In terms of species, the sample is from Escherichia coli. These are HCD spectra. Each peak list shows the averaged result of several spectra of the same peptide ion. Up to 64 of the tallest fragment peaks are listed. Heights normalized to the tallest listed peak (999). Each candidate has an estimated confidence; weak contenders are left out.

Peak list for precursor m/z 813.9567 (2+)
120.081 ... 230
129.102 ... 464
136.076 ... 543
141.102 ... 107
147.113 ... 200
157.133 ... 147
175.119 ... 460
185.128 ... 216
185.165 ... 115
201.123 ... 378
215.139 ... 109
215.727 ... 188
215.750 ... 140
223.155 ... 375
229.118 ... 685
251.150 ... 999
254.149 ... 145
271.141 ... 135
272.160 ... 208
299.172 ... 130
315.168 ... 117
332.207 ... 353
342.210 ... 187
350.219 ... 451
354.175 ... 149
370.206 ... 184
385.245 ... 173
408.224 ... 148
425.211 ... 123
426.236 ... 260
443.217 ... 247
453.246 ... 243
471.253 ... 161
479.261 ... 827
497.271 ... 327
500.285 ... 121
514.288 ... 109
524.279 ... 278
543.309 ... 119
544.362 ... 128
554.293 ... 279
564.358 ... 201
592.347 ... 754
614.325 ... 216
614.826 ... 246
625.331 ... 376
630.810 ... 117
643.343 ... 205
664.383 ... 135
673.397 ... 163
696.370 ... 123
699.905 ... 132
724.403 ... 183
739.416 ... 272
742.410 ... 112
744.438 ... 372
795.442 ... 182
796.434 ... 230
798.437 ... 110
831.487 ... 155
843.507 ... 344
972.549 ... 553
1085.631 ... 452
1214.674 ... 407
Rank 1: VEALEIEVAELKQR 99%
Modified residues: none
Elemental formula: C71H123N19O24
Monoisotopic mass: 1625.8988 Da
Cleavages seen: 10 of 13
Taxon: Escherichia coli
Order not shown by the fragments: V1-E2, L11-Q13
Peaks accounted for: y(1) 175.12 | a(2) 201.12 | b(2) 229.12 | a(3) 272.16 | EALE internal 443.22 | EIEV internal 471.25 | y(4) 544.36 | y(11)++ 664.38 | y(5) 673.40 | y(12)++ 699.91 | y(6) 744.44 | y(7) 843.51 | y(8) 972.55 | y(9) 1085.63 | y(10) 1214.67